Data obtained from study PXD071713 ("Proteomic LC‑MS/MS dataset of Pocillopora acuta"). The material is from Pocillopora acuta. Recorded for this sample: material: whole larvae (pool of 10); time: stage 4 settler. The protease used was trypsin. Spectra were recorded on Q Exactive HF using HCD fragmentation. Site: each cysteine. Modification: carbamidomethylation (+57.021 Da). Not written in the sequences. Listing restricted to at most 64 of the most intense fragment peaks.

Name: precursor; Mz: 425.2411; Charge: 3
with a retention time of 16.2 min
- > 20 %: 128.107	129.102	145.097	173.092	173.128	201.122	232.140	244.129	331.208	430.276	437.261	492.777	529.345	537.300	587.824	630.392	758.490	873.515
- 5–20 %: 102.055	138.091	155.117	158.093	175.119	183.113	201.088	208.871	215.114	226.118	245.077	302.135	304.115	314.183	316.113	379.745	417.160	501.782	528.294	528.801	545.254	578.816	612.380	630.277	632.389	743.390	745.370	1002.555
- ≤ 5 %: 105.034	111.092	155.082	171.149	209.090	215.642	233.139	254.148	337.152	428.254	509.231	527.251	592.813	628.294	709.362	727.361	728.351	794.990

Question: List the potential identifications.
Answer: VTAEDKTVVVGR, 99%

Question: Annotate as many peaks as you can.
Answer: 175.119 y1 +R, 232.140 y2 +G, 331.208 y3 +V, 430.276 y4 +V, 215.642 y4^2, 529.345 y5 +V, 630.392 y6 +T, 758.490 y7 +K, 379.745 y7^2, 873.515 y8 +D, 437.261 y8^2, 1002.555 y9 +E, 501.782 y9^2, 537.300 y10^2 +A, 587.824 y11^2 +T, 201.122 b2 +VT, 745.370 b7, 158.093 y1-NH3, 215.114 y2-NH3, 314.183 y3-NH3, 612.380 y6-H2O, 428.254 y8-H2O^2, 492.777 y9-H2O^2, 528.294 y10-H2O^2, 578.816 y11-H2O^2, 183.113 b2-H2O, 254.148 b3-H2O, 727.361 b7-H2O, 728.351 b7-NH3, 173.128 a2, 145.097 int(TA-CO), 155.082 int(TA-H2O), 173.092 int(TA), 201.088 int(AE), 244.129 int(DK), 245.077 int(ED), 302.135 int(TAE), 316.113 int(AED), 417.160 int(TAED), 102.055 imm E

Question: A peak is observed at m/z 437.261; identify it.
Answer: m/z 437.261 is labelled y8^2, which refers to the last 8 residues (DKTVVVGR), charge 2+.

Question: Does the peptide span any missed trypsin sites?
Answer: 1 altogether: after K6.